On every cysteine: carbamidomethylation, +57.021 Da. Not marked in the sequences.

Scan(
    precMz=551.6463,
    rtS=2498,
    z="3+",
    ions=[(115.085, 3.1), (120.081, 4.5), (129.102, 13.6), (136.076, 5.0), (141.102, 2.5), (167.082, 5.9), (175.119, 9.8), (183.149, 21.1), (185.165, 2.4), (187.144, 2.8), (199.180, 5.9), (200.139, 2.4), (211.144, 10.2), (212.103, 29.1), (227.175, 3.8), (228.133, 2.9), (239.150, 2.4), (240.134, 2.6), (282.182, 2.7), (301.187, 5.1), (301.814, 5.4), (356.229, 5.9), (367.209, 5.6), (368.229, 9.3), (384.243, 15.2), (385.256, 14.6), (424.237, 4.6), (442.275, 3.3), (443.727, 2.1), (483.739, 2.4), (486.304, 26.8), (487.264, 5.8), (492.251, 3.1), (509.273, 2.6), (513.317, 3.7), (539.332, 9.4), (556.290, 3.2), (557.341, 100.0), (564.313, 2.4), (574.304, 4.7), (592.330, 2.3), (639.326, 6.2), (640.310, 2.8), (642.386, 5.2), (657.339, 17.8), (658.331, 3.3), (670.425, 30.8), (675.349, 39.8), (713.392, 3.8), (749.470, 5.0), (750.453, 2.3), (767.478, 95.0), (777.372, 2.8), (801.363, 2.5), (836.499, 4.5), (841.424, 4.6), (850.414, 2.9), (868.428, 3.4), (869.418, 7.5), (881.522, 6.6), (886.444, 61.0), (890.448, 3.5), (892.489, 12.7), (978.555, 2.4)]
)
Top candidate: KQVMSTPNPLATPLR
Reliability: very strong
Lower-ranked matches: -
Calculated mass: 1651.9080 Da
Explained intensity: 79%
Backbone bonds with an ion: 10 of 14
Taxon: Sordaria macrospora
Precursor neutral mass: 1651.917 Da
Stretches of unproven order: K1-V3, M4-S5, P13-L14
Ions assigned: 120.081: b2-H2O++, 175.119: y1, 183.149: int. PL-CO, 200.139: int. QV-CO, 211.144: int. PL, 212.103: int. PN, 228.133: int. QV, 239.150: b2-H2O, 240.134: b2-NH3, 282.182: int. PLA, 356.229: b3, 368.229: y3-NH3, 384.243: y7++, 385.256: y3, 443.727: b8++, 483.739: b9-NH3++, 486.304: y4, 492.251: b9++, 539.332: y5-H2O, 556.290: b5-H2O, 557.341: y5, 574.304: b5, 657.339: b6-H2O, 670.425: y6, 675.349: b6, 749.470: y7-H2O, 750.453: y7-NH3, 767.478: y7, 868.428: b8-H2O, 869.418: b8-NH3, 881.522: y8, 886.444: b8

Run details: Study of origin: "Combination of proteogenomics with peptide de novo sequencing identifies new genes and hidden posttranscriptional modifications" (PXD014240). The sample is from Sordaria macrospora. Experimental condition: strain: R19027 (wild type); genotype: wild type; genome: PRJNA391581; material: mycelium; time: 7 days; medium: BMM liquid medium; method: trypsin digestion, pH 8. Protease: trypsin.